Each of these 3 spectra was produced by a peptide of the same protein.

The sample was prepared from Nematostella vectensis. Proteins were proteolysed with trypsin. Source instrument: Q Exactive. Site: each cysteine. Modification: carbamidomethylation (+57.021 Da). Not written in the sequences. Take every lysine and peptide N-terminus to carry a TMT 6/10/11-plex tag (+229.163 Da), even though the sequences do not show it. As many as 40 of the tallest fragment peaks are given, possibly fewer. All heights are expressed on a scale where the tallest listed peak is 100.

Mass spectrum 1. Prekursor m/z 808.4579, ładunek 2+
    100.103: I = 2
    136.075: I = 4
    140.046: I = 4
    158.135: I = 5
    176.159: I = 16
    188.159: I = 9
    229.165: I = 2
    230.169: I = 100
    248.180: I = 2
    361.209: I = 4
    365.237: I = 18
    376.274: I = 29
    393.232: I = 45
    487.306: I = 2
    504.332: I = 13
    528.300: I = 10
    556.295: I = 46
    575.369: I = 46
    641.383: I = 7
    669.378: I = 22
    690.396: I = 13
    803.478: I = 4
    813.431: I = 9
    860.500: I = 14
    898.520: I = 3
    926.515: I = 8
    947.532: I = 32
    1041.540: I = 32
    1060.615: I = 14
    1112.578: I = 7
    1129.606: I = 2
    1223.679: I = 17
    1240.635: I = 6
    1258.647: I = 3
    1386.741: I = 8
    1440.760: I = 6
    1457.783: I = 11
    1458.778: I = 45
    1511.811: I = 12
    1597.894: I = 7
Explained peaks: imm. Y (136.075), whole tag (230.169), a1 (365.237), y1 (376.274), b1 (393.232), y2-NH3 (487.306), y2 (504.332), a2 (528.300), b2 (556.295), y3 (575.369), a3 (641.383), b3 (669.378), y4 (690.396), y5 (803.478), b5 (813.431), y6 (860.500), a6 (898.520), b6 (926.515), y7 (947.532), b7 (1041.540), y8 (1060.615), b8 (1112.578), y9 (1223.679), b9 (1240.635)
ID: YYISGLDAQK
Estimated probability: 99%

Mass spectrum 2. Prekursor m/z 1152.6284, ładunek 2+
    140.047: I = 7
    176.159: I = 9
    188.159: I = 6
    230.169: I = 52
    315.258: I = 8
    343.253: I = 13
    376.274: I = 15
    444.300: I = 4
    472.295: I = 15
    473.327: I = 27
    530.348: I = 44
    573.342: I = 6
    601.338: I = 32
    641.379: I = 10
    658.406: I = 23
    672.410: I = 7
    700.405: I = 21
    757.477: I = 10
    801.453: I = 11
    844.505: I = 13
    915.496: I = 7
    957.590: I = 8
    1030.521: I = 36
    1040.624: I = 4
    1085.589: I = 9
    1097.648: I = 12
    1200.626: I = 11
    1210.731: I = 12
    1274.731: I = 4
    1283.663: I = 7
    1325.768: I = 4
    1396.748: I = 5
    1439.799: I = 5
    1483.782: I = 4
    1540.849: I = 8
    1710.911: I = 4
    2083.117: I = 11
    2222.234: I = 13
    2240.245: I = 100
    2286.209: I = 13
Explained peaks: whole tag (230.169), a1 (315.258), b1 (343.253), y1 (376.274), a2 (444.300), b2 (472.295), y2 (473.327), y3 (530.348), a3 (573.342), b3 (601.338), y4-NH3 (641.379), y4 (658.406), a4 (672.410), b4 (700.405), y5 (757.477), b5 (801.453), y6 (844.505), b6 (915.496), y7 (957.590), b7 (1030.521), y8-CH4SO (1040.624), y9-CH4SO (1097.648), b9 (1200.626), y10-CH4SO (1210.731), y10 (1274.731), b10-CH4SO (1283.663), b11-CH4SO (1396.748), y12-CH4SO (1439.799), b12-CH4SO (1483.782), y13-CH4SO (1540.849), b14-CH4SO (1710.911)
ID: LEEVTNDLGM(ox)LSVQGPK
Estimated probability: 99%

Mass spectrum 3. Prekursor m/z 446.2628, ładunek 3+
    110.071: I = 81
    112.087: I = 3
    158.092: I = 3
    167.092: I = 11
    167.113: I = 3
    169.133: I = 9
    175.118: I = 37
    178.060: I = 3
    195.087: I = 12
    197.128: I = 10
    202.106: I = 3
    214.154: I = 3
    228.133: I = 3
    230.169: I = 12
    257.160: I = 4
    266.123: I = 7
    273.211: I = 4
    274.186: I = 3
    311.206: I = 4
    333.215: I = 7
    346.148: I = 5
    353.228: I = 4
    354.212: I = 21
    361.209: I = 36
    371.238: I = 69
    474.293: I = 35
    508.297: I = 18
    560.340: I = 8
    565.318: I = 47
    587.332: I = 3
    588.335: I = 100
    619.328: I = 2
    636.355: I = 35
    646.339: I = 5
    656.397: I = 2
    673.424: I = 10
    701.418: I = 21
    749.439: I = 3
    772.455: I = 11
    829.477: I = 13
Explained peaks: imm. H (110.071), imm. R-NH3 (112.087), y1-NH3 (158.092), internal GH-CO (167.092), internal PV-CO (169.133), y1 (175.118), internal GH (195.087), internal PV (197.128), internal IN (228.133), whole tag (230.169), y2-NH3 (257.160), internal AGH (266.123), y2 (274.186), a1 (333.215), y3-H2O (353.228), y3-NH3 (354.212), b1 (361.209), y3 (371.238), b2 (474.293), y4 (508.297), a3 (560.340), y5 (565.318), b3 (588.335), y6-NH3 (619.328), y6 (636.355), a4 (673.424), b4 (701.418), y7 (749.439), b5 (772.455), b6 (829.477)
ID: MINIAGHPVR
Estimated probability: 99%

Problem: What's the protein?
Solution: Sarcosine dehydrogenase, mitochondrial (NEMVEDRAFT_v1g174872, A7SVT6).

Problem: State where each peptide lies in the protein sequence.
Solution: YYISGLDAQK (574-583), LEEVTNDLGMLSVQGPK (668-684), MINIAGHPVR (709-718).

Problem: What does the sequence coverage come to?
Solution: That is 37 of 926 residues, so 4%.